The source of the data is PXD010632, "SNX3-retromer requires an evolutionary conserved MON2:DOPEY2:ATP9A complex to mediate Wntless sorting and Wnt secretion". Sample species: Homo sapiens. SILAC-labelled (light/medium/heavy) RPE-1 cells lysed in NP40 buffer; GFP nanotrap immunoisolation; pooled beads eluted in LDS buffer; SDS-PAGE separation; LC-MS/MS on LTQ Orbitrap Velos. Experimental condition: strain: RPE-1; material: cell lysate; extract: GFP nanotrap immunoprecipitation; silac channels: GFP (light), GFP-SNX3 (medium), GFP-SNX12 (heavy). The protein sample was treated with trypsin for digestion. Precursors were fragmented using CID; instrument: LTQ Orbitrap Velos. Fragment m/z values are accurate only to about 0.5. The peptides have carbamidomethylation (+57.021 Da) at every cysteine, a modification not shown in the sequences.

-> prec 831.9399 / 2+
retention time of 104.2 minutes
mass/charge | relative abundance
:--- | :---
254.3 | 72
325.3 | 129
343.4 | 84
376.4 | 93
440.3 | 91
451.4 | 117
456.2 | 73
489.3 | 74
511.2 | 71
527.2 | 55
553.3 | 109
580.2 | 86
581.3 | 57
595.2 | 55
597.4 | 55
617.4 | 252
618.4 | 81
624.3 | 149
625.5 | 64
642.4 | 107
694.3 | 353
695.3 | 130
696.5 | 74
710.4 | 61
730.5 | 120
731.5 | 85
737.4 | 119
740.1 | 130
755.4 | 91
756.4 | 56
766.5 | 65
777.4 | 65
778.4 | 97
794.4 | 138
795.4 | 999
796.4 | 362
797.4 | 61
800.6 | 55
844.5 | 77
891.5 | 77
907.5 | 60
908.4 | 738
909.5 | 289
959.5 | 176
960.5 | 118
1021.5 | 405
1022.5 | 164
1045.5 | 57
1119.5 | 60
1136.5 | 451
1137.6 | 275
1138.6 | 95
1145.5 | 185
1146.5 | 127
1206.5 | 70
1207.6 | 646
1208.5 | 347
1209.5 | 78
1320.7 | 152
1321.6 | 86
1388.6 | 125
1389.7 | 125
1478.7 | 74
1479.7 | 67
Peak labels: {"y3 +HER[Label:13C(6)15N(4)]": 451.4, "y4 +E": 580.2, "y5 +N": 694.3, "y6 +T": 795.4, "y7 +L": 908.4, "y8 +L": 1021.5, "y8++": 511.2, "y9 +D": 1136.5, "y10 +A": 1207.6, "y11 +I": 1320.7, "b4": 343.4, "b5 +I": 456.2, "b6 +A": 527.2, "b7 +D": 642.4, "b8 +L": 755.4, "y6-H2O": 777.4, "y6-NH3": 778.4, "y7-NH3": 891.5, "y9-NH3": 1119.5, "b3-H2O": 254.3, "b4-H2O": 325.3, "b7-H2O": 624.3, "b8-H2O": 737.4, "y13++ or b14++": 740.1, "b7-H2O iso1": 625.5, "y5 iso1": 695.3, "b8 iso1": 756.4, "y6 iso1": 796.4, "y7 iso1": 909.5, "y8 iso1": 1022.5, "y9 iso1": 1137.6, "y10 iso1": 1208.5, "y11 iso1": 1321.6}
ID: ALSAIADLLTNEHER[Label:13C(6)15N(4)] (confidence 99%)
Modifications: a heavy SILAC label on R15
Calculated mass: 1661.8612 Da
Cleavages seen: 9 of 14
Species: Homo sapiens